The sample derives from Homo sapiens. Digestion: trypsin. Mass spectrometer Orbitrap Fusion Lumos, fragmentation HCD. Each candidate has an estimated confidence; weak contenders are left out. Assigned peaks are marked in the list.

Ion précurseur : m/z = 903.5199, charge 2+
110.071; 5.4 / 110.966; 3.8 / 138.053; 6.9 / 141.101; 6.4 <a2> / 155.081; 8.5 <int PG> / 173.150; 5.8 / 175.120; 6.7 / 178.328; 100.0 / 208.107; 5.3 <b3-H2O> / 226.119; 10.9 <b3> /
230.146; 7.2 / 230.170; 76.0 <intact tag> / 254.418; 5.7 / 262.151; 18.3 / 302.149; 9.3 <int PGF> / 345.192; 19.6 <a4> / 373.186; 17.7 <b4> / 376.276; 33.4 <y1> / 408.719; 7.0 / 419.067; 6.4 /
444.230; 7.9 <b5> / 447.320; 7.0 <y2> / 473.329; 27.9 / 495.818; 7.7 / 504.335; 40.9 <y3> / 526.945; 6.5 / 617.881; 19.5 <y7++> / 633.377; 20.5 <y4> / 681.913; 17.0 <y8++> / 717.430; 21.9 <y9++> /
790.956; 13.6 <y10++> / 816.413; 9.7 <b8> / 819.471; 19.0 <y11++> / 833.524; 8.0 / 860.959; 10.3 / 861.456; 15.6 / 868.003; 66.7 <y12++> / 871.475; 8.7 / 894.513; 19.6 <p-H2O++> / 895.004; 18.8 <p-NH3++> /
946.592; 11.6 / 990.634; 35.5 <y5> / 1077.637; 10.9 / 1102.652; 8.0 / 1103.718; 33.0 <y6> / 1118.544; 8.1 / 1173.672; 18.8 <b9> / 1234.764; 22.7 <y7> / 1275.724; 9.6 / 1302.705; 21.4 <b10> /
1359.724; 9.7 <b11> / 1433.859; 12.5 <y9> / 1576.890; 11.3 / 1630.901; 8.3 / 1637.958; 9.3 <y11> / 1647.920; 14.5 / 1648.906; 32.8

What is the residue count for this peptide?
Residue count: 13.

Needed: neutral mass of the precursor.
1805.025 Da, where the mass equals 2 times (m/z − 1.00728).

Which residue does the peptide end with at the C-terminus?
Lysine, written K.

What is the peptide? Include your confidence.
APGFAQMLK[TMT6plex]EGAK[TMT6plex]
Certainty: 99%

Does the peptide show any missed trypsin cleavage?
Count: 1. Location: after K9.

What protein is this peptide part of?
T-complex protein 1 subunit theta (CCT8, P50990), residues 8 to 20.

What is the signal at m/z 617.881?
m/z 617.881 corresponds to y7++, i.e. the last 7 residues (MLKEGAK), charge 2+.

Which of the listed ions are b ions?
b3, b4, b5, b8, b9, b10 and b11.